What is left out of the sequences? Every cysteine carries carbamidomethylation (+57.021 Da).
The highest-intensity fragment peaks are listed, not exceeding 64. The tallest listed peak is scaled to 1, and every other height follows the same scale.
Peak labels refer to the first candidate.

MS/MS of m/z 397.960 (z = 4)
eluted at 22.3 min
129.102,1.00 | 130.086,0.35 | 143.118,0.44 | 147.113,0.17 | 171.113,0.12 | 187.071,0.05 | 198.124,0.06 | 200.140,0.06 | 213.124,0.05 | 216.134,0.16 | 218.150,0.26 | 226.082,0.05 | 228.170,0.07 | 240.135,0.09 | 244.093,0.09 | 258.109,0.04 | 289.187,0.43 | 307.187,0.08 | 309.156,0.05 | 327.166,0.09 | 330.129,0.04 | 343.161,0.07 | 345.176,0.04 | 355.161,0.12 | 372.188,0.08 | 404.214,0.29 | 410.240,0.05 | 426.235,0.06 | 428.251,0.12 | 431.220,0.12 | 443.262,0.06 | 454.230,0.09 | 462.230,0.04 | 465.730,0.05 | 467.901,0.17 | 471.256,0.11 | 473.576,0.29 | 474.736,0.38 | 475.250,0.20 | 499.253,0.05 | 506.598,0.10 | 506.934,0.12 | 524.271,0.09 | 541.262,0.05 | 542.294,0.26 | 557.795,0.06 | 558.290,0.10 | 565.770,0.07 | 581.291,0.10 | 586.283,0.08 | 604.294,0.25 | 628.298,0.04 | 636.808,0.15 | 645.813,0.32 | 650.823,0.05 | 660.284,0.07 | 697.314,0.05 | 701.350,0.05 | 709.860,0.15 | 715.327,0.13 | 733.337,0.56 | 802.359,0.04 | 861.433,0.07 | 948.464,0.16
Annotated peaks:
147.113	y1
218.150	y2
289.187	y3
404.214	y4
475.250	y5
604.294	y6
733.337	y7
861.433	y8
431.220	y8 2+
948.464	y9
474.736	y9 2+
524.271	y10 2+
581.291	y11 2+
645.813	y12 2+
709.860	y13 2+
473.576	y13 3+
506.598	y14 3+
171.113	b2
428.251	b4
542.294	b5
557.795	b10 2+
650.823	b12 2+
129.102	y1-H2O
130.086	y1-NH3
200.140	y2-H2O
586.283	y6-H2O
715.327	y7-H2O
465.730	y9-H2O 2+
636.808	y12-H2O 2+
701.350	y13-NH3 2+
410.240	b4-H2O
143.118	a2
187.071	internal-AD
198.124	internal-SK-H2O
216.134	internal-SK
226.082	internal-EN-H2O
228.170	internal-VK
244.093	internal-EN
258.109	internal-ADA
327.166	internal-SKE-H2O
330.129	internal-EEA
343.161	internal-ENV
345.176	internal-SKE
372.188	internal-KEN
471.256	internal-VKEN
506.934	y14 3+ isotope
Likeliest peptide: AVKENVSKEEADAAK (confidence 99%)
Molecular formula: C66H113N19O26
Calculated monoisotopic mass: 1587.8104 Da
Intensity explained: 86%
Bond coverage: 14 of 14
Protein: Large ribosomal subunit protein bL12 (rplL, Q3ZXY0)
Location: 96-110
Organism: Dehalococcoides mccartyi
Order taken from the database: none

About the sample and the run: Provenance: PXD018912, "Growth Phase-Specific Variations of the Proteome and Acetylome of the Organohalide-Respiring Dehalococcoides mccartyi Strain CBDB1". The sample analysed here came from Dehalococcoides mccartyi CBDB1. Protease: trypsin.